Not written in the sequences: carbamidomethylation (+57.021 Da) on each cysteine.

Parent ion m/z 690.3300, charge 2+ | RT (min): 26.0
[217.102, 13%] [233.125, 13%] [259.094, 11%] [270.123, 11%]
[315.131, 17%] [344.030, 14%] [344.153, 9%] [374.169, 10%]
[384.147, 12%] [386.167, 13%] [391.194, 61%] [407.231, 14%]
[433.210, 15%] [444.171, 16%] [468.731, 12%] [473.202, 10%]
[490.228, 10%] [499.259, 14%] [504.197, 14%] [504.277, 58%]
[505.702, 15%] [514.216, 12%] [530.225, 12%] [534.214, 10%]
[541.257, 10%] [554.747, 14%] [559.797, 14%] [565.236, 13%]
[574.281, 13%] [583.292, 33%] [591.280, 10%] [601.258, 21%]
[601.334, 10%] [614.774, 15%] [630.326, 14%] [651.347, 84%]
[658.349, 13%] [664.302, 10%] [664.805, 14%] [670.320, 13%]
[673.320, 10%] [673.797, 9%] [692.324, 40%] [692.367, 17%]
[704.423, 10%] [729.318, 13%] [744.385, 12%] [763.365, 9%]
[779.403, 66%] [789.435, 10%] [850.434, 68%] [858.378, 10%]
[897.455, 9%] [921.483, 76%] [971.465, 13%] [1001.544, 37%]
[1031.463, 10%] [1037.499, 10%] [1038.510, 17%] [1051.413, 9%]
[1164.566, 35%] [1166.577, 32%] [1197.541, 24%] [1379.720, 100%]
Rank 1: SQQDAAQFITDR
Chance of being right: 0.99
Elemental formula: C57H90N18O22
Precursor error: -1.6 ppm
Cleavages seen: 8 of 11
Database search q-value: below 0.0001
Neutral mass: 1378.645 Da
Residues whose order the peaks leave open: S1-Q2, T10-R12
Annotation:
y3: 391.194
y4: 504.277
y5: 651.347
y6: 779.403
y7: 850.434
y8: 921.483
y10: 1164.566
b3: 344.153
b5: 530.225
b6: 601.258
b7: 729.318
y3-NH3: 374.169
y10-NH3^2: 574.281
b8-H2O: 858.378
b9-H2O: 971.465
int(QDA): 315.131
int(QDAA): 386.167

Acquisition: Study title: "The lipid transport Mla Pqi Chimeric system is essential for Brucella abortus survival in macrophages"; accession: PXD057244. The sample originates from Brucella abortus. The proteins were cleaved with trypsin. Tandem mass spectra were obtained on timsTOF Pro.